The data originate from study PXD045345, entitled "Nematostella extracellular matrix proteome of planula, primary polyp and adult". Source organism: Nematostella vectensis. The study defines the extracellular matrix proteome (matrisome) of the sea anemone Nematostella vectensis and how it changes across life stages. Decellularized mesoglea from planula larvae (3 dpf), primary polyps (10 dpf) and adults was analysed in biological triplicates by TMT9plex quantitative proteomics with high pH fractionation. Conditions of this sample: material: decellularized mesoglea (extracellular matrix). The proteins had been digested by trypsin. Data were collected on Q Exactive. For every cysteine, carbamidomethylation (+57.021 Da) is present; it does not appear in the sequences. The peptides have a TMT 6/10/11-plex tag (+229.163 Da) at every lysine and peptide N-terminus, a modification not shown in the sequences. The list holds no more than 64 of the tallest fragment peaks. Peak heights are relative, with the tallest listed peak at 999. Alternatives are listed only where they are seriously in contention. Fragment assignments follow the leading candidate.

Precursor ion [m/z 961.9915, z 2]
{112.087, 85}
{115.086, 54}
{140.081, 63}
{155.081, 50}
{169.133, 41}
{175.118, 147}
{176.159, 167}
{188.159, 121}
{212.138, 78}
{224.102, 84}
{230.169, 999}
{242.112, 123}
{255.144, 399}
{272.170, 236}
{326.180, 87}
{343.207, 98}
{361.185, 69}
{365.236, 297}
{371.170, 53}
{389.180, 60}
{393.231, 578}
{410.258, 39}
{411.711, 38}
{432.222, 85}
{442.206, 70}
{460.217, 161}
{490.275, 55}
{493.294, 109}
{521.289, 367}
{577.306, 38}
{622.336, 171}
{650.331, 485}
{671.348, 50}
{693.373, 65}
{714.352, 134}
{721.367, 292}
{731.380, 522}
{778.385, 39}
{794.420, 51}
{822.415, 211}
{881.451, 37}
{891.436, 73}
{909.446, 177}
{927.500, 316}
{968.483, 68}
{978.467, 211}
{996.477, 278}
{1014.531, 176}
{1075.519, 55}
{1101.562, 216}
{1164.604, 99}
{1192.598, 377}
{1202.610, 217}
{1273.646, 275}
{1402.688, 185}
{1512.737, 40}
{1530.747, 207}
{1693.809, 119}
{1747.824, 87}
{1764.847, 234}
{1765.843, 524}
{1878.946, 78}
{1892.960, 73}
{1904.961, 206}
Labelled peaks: y1 175.118; y2 272.170; y3 343.207; y4 490.275; y5 577.306; y7 731.380; y9 927.500; y10 1014.531; y11 1101.562; y12 1202.610; y13 1273.646; y14 1402.688; y15 1530.747; b1 393.231; b2 521.289; b3 650.331; b4 721.367; b5 822.415; b6 909.446; b7 996.477; b9 1192.598; y2-NH3 255.144; y3-NH3 326.180; y7-NH3 714.352; y15-H2O 1512.737; b6-H2O 891.436; b7-H2O 978.467; b8-H2O 1075.519; a1 365.236; a2 493.294; a3 622.336; a4 693.373; a5 794.420; a6 881.451; a7 968.483; a9 1164.604; internal PG 155.081; internal PGS-H2O 224.102; internal PGS 242.112; internal PGSF 389.180; internal PGSFA 460.217; Imm-R-NH3 112.087; intact tag 230.169
Peptide: YQEATSSPVPGSFAPR
Posterior probability: 99%
Alternative assignments: none close
Mods: only the fixed ones | Calculated monoisotopic mass: 1921.9737 Da | Share of listed intensity explained: 80% | Backbone bonds with an ion: 13 of 15 | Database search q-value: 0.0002 | From protein: Thyroglobulin type-1 domain-containing protein (NEMVEDRAFT_v1g107566, A7S7C0) | Observed mass: 1921.968 Da | Order not fixed by the main ion series: P8-V9, P10-G11